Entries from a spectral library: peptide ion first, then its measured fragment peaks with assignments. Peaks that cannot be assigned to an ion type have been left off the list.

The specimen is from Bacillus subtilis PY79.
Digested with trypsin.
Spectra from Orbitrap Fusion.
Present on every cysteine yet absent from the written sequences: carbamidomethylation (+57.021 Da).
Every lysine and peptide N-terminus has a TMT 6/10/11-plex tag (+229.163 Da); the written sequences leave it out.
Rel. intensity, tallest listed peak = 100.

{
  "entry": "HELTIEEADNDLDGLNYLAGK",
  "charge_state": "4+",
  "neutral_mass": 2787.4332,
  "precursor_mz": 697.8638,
  "peaks": [[102.055, 8, "imm E"], [110.071, 10, "imm H"], [136.076, 43, "imm Y"], [229.119, 6, "DL internal"], [230.171, 36, "whole tag"], [259.093, 7, "EE internal"], [286.140, 9, "LDG internal"], [367.230, 12, "b1"], [376.277, 53, "y1"], [433.298, 71, "y2"], [496.273, 19, "b2"], [504.336, 100, "y3"], [609.357, 29, "b3"], [617.420, 35, "y4"], [692.394, 48, "b4-H2O"], [710.405, 63, "b4"], [780.482, 11, "y5"], [795.495, 8, "a5"], [805.477, 17, "b5-H2O"], [823.489, 35, "b5"], [894.526, 9, "y6"], [952.531, 54, "b6"], [1081.575, 51, "b7"], [1152.608, 15, "b8"], [1267.641, 19, "b9"], [1479.674, 20, "b11-NH3"], [1707.798, 6, "b13-NH3"]]
}
Estimated probability: 0.99

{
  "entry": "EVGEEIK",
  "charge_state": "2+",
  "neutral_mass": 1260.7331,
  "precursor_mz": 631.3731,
  "peaks": [[230.171, 100, "whole tag"], [316.115, 4, "GEE internal"], [331.219, 31, "a1"], [359.214, 84, "b1"], [376.277, 88, "y1"], [415.184, 4, "VGEE internal"], [430.288, 15, "a2"], [458.283, 30, "b2"], [489.362, 37, "y2"], [515.305, 15, "b3"], [600.394, 4, "y3-H2O"], [616.353, 14, "a4"], [618.405, 28, "y3"], [622.372, 9, "precursor-H2O²⁺"], [644.348, 40, "b4"], [745.399, 33, "a5"], [747.449, 10, "y4"], [773.390, 81, "b5"], [804.469, 55, "y5"], [858.479, 11, "a6"], [885.525, 5, "y6-H2O"], [886.475, 34, "b6"], [903.537, 47, "y6"]]
}
Estimated probability: 0.99

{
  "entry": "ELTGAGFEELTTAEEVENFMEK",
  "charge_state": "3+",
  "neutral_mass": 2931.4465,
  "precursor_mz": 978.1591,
  "peaks": [[102.055, 8, "imm E"], [120.081, 27, "imm F"], [173.092, 6, "TA internal"], [197.129, 5, "LT-H2O internal"], [201.087, 4, "AE internal"], [201.124, 4, "EV-CO internal"], [215.139, 6, "LT internal"], [229.119, 3, "EV internal"], [230.171, 34, "whole tag"], [241.082, 6, "EE-H2O internal"], [259.093, 16, "EE internal"], [277.119, 7, "FE internal"], [330.129, 3, "AEE internal"], [359.213, 8, "b1"], [376.277, 39, "y1"], [472.298, 9, "b2"], [487.309, 5, "y2-H2O"], [505.319, 27, "y2"], [573.346, 13, "b3"], [630.367, 16, "b4"], [636.360, 29, "y3"], [673.409, 6, "a5"], [701.405, 33, "b5"], [758.426, 90, "b6"], [783.428, 19, "y4"], [877.498, 13, "a7"], [897.471, 22, "y5"], [905.494, 55, "b7"], [1006.540, 4, "a8"], [1009.491, 5, "y6-NH3"], [1016.527, 6, "b8-H2O"], [1026.513, 25, "y6"], [1034.536, 59, "b8"], [1125.580, 12, "y7"], [1135.578, 7, "a9"], [1163.579, 100, "b9"], [1254.619, 7, "y8"], [1276.665, 22, "b10"], [1359.706, 3, "b11-H2O"], [1383.672, 6, "y9"]]
}
Estimated probability: 0.99

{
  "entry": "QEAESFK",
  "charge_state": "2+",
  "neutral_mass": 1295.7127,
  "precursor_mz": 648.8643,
  "peaks": [[230.171, 100, "whole tag"], [330.235, 17, "a1"], [358.230, 30, "b1"], [376.277, 67, "y1"], [459.278, 11, "a2"], [487.273, 41, "b2"], [523.345, 14, "y2"], [558.310, 20, "b3"], [610.378, 32, "y3"], [639.862, 5, "precursor-H2O²⁺"], [640.355, 12, "precursor-NH3²⁺"], [659.358, 11, "a4"], [687.353, 28, "b4"], [739.420, 16, "y4"], [746.388, 5, "a5"], [756.374, 6, "b5-H2O"], [774.385, 24, "b5"], [810.457, 28, "y5"], [903.443, 5, "b6-H2O"]]
}
Estimated probability: 0.99

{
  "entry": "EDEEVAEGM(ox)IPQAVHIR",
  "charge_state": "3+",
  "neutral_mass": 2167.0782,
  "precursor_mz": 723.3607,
  "peaks": [[101.071, 4, "imm Q"], [102.055, 7, "imm E"], [110.071, 14, "imm H"], [173.092, 6, "AE-CO internal"], [175.119, 12, "y1"], [201.087, 8, "AE internal"], [226.119, 7, "PQ internal"], [230.171, 44, "whole tag"], [240.099, 4, "AEG-H2O internal"], [258.109, 8, "AEG internal"], [288.204, 6, "y2"], [297.157, 7, "PQA internal"], [334.108, 4, "EGM(ox) internal"], [396.225, 4, "PQAV internal"], [408.237, 7, "y3-NH3"], [425.263, 7, "y3"], [474.240, 12, "b2"], [524.332, 4, "y4"], [533.285, 8, "PQAVH internal"], [595.369, 13, "y5"], [603.284, 12, "b3"], [646.368, 5, "PQAVHI internal"], [704.332, 9, "a4"], [732.327, 66, "b4"], [803.399, 5, "a5"], [803.459, 8, "y7-NH3"], [813.383, 4, "b5-H2O"], [820.481, 100, "y7"], [831.396, 50, "b5"], [902.433, 27, "b6"], [933.563, 8, "y8"], [1031.476, 12, "b7"], [1073.623, 6, "y10-CH4SO"], [1088.497, 30, "b8"], [1171.532, 8, "b9-CH4SO"], [1235.532, 7, "b9"]]
}
Estimated probability: 0.90

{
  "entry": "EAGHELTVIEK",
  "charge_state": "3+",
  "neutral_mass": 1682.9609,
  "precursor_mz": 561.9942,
  "peaks": [[102.055, 4, "imm E"], [110.072, 15, "imm H"], [173.129, 3, "TV-CO internal"], [197.129, 2, "LT-H2O internal"], [201.124, 2, "TV internal"], [215.140, 3, "LT internal"], [225.124, 1, "EL-H2O internal"], [230.171, 18, "whole tag"], [243.135, 2, "EL internal"], [359.214, 3, "b1"], [368.186, 2, "b5-H2O²⁺"], [376.277, 32, "y1"], [430.251, 4, "b2"], [459.277, 2, "a3"], [487.273, 40, "b3"], [487.309, 4, "y2-H2O"], [505.320, 34, "y2"], [596.337, 61, "a4"], [618.404, 41, "y3"], [624.332, 94, "b4"], [717.473, 20, "y4"], [725.380, 25, "a5"], [753.375, 100, "b5"], [800.509, 2, "y5-H2O"], [818.521, 21, "y5"], [838.461, 6, "a6"], [848.452, 2, "b6-H2O"], [866.459, 25, "b6"], [931.604, 6, "y6"], [939.511, 2, "a7"], [949.498, 66, "b7-H2O"], [967.508, 8, "b7"], [1066.577, 2, "b8"]]
}
Estimated probability: 0.99